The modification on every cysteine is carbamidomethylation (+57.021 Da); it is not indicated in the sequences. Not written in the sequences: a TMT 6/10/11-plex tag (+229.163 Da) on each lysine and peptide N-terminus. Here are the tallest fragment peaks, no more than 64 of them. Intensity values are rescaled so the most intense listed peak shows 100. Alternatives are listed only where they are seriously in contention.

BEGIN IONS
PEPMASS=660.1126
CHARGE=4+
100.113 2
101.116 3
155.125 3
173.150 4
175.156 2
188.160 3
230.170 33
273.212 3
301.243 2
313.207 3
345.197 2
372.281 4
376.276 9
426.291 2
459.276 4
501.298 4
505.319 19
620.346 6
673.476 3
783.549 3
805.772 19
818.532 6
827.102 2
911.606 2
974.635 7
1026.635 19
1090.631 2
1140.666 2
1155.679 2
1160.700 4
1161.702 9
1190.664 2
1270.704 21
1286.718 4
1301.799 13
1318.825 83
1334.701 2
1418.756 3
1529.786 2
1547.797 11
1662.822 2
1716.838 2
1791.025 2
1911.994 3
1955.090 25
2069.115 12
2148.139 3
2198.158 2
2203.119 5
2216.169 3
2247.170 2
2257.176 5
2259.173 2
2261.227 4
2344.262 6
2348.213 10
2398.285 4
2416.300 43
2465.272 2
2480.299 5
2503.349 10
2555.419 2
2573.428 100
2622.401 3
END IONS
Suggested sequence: M(ox)LKQDEDYKYDEK
ID confidence: good, 90%
Modifications: oxidation on M1
Monoisotopic mass: 2636.4179 Da
Share of listed intensity explained: 28%
Cleavages seen: 10 of 12
Protein: Protein translocase subunit SecA 1 (secA1, Q99VM2)
Protein positions: 249-261
Organism: Staphylococcus aureus
Observed mass: 2636.421 Da
Order not fixed by the main ion series: K3-Q4, K9-Y10
Marked peaks: 230.170: tag ion, 1270.704: b(7)-CH4SO, 1026.635: b(5)-CH4SO, 505.319: y(2), 2069.115: b(11)-CH4SO, 1547.797: y(8), 376.276: y(1), 620.346: y(3), 2261.227: y(12), 1418.756: y(7), 783.549: b(3)-CH4SO, 2148.139: y(11), 1155.679: b(6)-CH4SO, 1334.701: b(7), 1662.822: y(9), 1791.025: b(9)-CH4SO, 1090.631: b(5), 1140.666: y(5), 2198.158: b(12)-CH4SO, 1529.786: y(8)-H2O, 911.606: b(4)-CH4SO, 426.291: b(2)-CH4SO

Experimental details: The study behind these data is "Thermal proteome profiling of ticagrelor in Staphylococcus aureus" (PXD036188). Organism(s): Staphylococcus aureus. The sample: tmt mix: ticagrelor doses and temperatures (2D thermal proteome profiling). Digested with trypsin. Instrument = Q Exactive.